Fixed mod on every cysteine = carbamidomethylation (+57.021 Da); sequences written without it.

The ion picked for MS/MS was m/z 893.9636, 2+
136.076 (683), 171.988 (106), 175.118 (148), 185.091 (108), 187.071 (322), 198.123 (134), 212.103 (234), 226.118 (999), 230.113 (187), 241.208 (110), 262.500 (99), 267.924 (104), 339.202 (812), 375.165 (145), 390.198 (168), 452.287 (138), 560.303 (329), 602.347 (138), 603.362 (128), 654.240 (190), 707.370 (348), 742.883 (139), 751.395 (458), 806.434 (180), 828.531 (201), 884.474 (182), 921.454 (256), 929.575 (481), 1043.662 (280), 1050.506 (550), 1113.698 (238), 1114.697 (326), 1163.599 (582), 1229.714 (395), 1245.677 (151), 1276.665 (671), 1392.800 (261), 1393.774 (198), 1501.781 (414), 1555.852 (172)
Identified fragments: 390.198 (y3 +QDK), 560.303 (y5 +GL), 707.370 (y6 +F), 806.434 (y7 +V), 921.454 (y8 +D), 1050.506 (y9 +E), 1163.599 (y10 +I), 1276.665 (y11 +L), 1501.781 (y13 +PQ), 751.395 (y13++), 187.071 (b2 +DA), 742.883 (y13-NH3++), 339.202 (int. PQL), 452.287 (int. PQLI)
Rank 1: DAVPQLIEDVFGLQDK (confident, 99%)
Mass error: -1.2 ppm | Matched intensity: 46% | Cleavages seen: 10 of 15 | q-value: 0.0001 | Protein match: Protein transport protein SEC24 (ASPBRDRAFT_496933, A0A1L9UNV7)

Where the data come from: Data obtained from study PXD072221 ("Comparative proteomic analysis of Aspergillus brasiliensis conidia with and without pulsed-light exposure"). Sample: Aspergillus brasiliensis CBS 101740. The proteins underwent trypsin digestion. Mass spectrometer: Q Exactive HF.